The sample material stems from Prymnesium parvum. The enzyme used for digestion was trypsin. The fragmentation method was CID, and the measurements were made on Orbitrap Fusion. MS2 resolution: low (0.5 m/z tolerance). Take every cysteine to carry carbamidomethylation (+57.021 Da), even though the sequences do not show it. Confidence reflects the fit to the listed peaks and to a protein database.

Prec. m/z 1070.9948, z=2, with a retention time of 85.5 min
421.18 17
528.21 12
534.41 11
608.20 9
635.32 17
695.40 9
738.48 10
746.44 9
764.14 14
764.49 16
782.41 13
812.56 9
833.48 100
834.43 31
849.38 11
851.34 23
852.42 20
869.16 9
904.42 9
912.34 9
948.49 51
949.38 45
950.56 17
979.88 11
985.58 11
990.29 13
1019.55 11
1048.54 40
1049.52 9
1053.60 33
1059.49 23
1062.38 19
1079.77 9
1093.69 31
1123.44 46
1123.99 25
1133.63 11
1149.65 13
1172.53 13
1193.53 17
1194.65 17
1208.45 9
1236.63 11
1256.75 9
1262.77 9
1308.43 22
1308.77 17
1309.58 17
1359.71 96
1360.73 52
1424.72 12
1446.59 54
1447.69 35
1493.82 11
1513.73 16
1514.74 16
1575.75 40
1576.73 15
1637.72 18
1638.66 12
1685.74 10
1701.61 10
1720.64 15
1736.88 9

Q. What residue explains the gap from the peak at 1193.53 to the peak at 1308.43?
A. A difference of 114.90 is observed; it matches aspartate (D), residue mass 115.03.

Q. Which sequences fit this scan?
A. MTSFVESPENADPTTLM(ox)VR
Match probability: 99%

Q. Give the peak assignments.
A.
421.18	y3
534.41	y4
635.32	y5
695.40	b6
782.41	b7
833.48	y7
834.43	y7 M+1
851.34	a8
948.49	y8
1019.55	y9
1133.63	y10
1193.53	b11
1308.43	b12
1359.71	y12
1360.73	y12 M+1
1446.59	y13
1447.69	y13 M+1
1575.75	y14
1576.73	y14 M+1
1720.64	b16

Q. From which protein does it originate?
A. Pyruvate phosphate dikinase AMP/ATP-binding domain-containing protein (AB1Y20_016563, A0AB34IA73), residues 496 to 514.

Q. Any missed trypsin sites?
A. Zero.

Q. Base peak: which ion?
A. The peak at m/z 833.48 is the ion y7, which here means the last 7 residues (PTTLMVR), charge 1+.